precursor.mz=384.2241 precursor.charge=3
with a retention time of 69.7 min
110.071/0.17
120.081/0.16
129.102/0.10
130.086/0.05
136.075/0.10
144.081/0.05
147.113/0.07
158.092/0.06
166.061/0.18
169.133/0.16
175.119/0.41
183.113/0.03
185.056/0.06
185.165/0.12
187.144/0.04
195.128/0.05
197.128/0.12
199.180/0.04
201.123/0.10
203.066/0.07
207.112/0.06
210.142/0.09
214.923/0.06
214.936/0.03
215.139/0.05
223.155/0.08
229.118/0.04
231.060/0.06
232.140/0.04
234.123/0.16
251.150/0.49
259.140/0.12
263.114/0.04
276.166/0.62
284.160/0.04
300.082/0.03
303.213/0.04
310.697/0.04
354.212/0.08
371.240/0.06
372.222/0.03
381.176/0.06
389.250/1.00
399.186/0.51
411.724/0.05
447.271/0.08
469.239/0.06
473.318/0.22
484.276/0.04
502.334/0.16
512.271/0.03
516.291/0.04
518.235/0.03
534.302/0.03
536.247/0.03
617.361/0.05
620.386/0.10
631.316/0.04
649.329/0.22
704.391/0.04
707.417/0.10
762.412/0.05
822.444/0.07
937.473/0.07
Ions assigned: 110.071: imm H, 158.092: y1-NH3, 169.133: internal PV-CO, 175.119: y1, 185.056: internal SD-H2O, 187.144: internal IT-CO, 195.128: y3 2+, 197.128: internal PV, 201.123: internal DI-CO, 203.066: internal SD, 215.139: internal IT, 223.155: a2, 229.118: internal DI, 251.150: b2, 259.140: y2-NH3, 276.166: y2, 284.160: internal PVS, 371.240: y3-H2O, 372.222: y3-NH3, 389.250: y3, 399.186: internal PVSD, 447.271: b4, 502.334: y4, 512.271: internal PVSDI, 516.291: b5-H2O, 534.302: b5, 617.361: y5, 631.316: b6-H2O, 649.329: b6, 704.391: y6, 762.412: b7
Peptide: IHPVSDIITR (confidence 0.99)
Molecular formula: C51H87N15O15 | Bond coverage: 7 of 9 | Precursor neutral mass: 1149.650 Da

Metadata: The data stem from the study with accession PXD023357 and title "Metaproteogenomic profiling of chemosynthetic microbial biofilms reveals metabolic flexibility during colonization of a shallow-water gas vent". Sample details: organism: microbial mat metagenome (Epsilon- and Gammaproteobacteria); material: filamentous microbial biofilm; setting: shallow-water marine gas vent, about 3 m depth; extract: total protein, Laemmli buffer and urea, in-gel trypsin digest; method: label-free nanoLC-MS/MS, C18, Q Exactive HF, data-dependent acquisition. Enzymatic digestion was performed using trypsin.